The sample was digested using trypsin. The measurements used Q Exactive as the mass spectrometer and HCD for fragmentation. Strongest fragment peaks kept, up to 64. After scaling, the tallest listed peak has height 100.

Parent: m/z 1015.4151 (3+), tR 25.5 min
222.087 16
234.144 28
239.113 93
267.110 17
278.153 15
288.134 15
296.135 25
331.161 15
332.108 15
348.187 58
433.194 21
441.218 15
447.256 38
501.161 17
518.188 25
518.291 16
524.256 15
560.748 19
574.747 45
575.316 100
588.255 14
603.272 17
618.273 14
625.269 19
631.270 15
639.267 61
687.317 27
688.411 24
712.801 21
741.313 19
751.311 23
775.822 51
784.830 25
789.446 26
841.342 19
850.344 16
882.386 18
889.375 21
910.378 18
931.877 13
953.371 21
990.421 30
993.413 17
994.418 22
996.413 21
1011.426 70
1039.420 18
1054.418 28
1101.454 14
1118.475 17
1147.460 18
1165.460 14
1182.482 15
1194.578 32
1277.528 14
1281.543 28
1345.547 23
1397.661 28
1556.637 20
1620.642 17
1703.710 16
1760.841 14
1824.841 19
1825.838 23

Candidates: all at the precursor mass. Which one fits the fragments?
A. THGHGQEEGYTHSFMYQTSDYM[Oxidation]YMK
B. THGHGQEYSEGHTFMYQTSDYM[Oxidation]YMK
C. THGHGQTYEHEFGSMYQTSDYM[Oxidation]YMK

C

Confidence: 98%
Peak identities:
239.113  b2+
267.110  internal EH
278.153  y2+
296.135  b3+
433.194  b4+
441.218  y3+
524.256  y4-CH4SO+
574.747  b10++
588.255  y4+
618.273  b6+
639.267  b11++
687.317  y5-CH4SO+
712.801  b12++
741.313  b13++
751.311  y5+
775.822  b14-H2O++
784.830  b14++
841.342  b15-H2O++
850.344  b15++
882.386  b8+
889.375  y7-CH4SO+
931.877  b16++
953.371  y7+
990.421  y8-CH4SO+
993.413  b9-H2O+
1011.426  b9+
1054.418  y8+
1118.475  y9-CH4SO+
1147.460  b20++
1165.460  y9-NH3+
1182.482  y9+
1277.528  b11+
1281.543  y10-CH4SO+
1345.547  y10+
1556.637  y13-CH4SO+
1620.642  y13+
1703.710  y14-CH4SO+